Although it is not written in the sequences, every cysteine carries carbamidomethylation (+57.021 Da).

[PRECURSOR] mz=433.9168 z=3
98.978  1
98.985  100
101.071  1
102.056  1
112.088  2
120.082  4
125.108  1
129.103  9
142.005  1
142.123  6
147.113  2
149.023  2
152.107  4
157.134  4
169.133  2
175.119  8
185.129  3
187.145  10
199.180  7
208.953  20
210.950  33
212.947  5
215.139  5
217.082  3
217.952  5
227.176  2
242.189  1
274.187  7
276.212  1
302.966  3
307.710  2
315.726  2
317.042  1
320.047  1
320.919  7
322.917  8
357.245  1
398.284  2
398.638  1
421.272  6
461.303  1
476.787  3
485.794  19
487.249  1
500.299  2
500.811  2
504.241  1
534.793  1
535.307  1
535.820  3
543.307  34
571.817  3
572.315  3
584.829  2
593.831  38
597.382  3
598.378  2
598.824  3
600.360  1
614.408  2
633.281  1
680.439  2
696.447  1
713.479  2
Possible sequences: {"LTDEQVALVRR": "99%"}
Share of listed intensity explained: 34%; Organism: Homo sapiens; Observed mass: 1298.729 Da
Annotation: 175.12 (y1), 614.41 (y5), 307.71 (y5^2+), 713.48 (y6), 357.25 (y6^2+), 421.27 (y7^2+), 485.79 (y8^2+), 543.31 (y9^2+), 593.83 (y10^2+), 215.14 (b2), 597.38 (y5-17), 696.45 (y6-17), 476.79 (y8-18^2+), 534.79 (y9-17^2+), 584.83 (y10-18^2+), 187.15 (a2), 101.07 (Q immonium), 102.06 (E immonium), 112.09 (R-17 immonium)

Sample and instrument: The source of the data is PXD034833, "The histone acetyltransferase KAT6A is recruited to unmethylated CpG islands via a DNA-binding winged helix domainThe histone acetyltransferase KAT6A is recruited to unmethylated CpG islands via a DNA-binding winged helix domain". Species of origin: Homo sapiens. Whole cell NP-40 extracts; FLAG M2 agarose immunoprecipitation; on-bead trypsin digestion after reduction/alkylation; nanoLC C18 25 cm, 50-min gradient; Q Exactive HF data-dependent top10 acquisition, label free. Peptides were produced with trypsin as the protease. Precursors were fragmented using HCD; instrument: Q Exactive HF.